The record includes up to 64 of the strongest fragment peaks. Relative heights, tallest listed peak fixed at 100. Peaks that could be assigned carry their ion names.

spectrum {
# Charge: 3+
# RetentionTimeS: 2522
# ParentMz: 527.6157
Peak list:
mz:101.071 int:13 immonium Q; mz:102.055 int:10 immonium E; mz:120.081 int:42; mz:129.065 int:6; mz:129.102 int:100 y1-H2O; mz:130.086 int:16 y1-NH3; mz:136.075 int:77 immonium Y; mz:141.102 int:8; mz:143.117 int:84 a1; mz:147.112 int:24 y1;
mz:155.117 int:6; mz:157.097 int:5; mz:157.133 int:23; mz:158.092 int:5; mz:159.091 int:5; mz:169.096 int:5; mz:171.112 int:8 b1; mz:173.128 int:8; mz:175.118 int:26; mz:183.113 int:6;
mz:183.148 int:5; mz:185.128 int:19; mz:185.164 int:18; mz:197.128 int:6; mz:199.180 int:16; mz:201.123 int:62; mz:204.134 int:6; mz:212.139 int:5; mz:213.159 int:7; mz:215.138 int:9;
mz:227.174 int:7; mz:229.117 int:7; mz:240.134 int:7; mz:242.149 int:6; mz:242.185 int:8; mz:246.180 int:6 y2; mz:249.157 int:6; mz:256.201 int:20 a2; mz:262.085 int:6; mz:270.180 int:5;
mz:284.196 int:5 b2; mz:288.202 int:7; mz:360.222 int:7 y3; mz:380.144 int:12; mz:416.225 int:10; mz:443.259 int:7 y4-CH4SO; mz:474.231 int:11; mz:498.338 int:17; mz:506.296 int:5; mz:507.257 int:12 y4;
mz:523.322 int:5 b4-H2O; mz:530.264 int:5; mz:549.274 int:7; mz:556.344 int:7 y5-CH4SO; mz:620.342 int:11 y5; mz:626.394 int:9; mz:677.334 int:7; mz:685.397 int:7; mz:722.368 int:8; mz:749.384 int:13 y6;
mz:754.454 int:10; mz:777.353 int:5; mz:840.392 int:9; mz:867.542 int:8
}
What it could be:
1. [+57.0215]-LLKEYQELM[+15.9949]NVK - medium, 65%
2. LLKE[+57.0215]YQELM[+15.9949]NVK - very low, 5%
The doubt is over which residue is modified.
Measured neutral mass: 1579.825 Da

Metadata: The study's record names Mycobacterium tuberculosis and Homo sapiens. Sample details: extract: FASP tryptic digest. Proteins were subjected to digestion with trypsin. Acquired on Q Exactive with HCD.